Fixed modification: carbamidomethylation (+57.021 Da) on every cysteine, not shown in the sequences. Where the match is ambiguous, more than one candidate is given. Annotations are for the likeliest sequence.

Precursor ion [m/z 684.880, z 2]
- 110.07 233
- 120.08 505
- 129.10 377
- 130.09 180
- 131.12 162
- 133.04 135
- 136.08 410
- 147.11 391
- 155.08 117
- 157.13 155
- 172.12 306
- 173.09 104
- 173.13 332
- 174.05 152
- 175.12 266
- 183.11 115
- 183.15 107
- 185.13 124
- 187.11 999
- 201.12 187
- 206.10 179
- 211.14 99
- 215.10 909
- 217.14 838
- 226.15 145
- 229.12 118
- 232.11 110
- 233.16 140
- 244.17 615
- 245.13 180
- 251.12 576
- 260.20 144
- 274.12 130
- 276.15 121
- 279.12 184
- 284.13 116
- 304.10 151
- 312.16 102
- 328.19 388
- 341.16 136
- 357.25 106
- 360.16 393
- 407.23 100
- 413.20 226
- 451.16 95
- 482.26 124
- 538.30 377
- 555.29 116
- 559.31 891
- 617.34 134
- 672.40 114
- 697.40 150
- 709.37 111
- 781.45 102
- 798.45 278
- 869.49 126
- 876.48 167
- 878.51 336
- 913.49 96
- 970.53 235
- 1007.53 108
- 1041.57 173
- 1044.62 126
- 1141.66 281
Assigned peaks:
| m/z | ion |
|---|---|
| 147.11 | y_1 |
| 244.17 | y_2 |
| 357.25 | y_3 |
| 697.40 | y_6 |
| 798.45 | y_7 |
| 869.49 | y_8 |
| 970.53 | y_9 |
| 1041.57 | y_10 |
| 215.10 | b_2 |
| 328.19 | b_3 |
| 129.10 | y_1-H2O |
| 130.09 | y_1-NH3 |
| 226.15 | y_2-H2O |
| 482.26 | b_5-H2O |
| 187.11 | a_2 |
| 341.16 | internal-GPW |
What it could be:
1) DVLATATGPWLPK | tentative, 55%
2) DVLATATGPWIPK | tentative, 45%
Measured neutral mass: 1367.745 Da

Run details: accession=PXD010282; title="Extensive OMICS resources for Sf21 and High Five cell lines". The study covers Spodoptera frugiperda and Trichoplusia ni. Conditions of this sample: strain: Sf21; material: cells; extract: tryptic peptides, high pH reversed-phase prefractionated; method: MaxQuant Andromeda peak list, HCD FTMS. enzyme=trypsin. Fragment m/z values are singly charged equivalents where a charge could be assigned, and as recorded otherwise.